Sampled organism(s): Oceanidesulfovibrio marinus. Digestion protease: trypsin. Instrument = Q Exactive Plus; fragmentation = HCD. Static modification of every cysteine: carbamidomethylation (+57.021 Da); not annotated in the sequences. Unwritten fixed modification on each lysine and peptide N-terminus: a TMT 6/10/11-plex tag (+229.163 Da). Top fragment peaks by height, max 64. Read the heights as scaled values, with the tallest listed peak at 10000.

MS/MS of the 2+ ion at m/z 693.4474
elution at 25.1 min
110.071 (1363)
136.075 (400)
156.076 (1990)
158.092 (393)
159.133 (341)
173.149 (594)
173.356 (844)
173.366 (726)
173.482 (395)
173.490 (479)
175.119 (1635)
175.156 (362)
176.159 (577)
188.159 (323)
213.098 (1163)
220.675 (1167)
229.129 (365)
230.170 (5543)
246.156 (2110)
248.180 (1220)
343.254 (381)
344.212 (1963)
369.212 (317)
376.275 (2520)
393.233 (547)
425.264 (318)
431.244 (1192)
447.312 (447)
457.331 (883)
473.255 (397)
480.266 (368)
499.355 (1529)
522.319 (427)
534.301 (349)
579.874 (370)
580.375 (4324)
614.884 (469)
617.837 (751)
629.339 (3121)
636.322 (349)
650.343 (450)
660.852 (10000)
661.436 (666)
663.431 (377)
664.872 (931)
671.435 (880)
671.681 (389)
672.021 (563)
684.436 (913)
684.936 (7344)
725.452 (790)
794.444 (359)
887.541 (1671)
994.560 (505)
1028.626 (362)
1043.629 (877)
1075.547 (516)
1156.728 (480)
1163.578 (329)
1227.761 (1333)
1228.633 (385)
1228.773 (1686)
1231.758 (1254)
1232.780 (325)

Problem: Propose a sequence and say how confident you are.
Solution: LRPEITAK
P(correct): 0.95

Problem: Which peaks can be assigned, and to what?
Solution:
ion	m/z
tag ion	230.170
b_1	343.254
y_1	376.275
y_2	447.312
b_2	499.355
y_7++	522.319
y_4	661.436
parent-H2O++	684.436
parent-NH3++	684.936
b_4	725.452
y_6	887.541
y_7	1043.629

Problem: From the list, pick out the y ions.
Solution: y1, y2, y4, y6 and y7.

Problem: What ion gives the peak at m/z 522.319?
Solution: Ion y_7++ is the peak at m/z 522.319: the last 7 residues (RPEITAK), charge 2+.

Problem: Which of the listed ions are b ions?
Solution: b1, b2 and b4.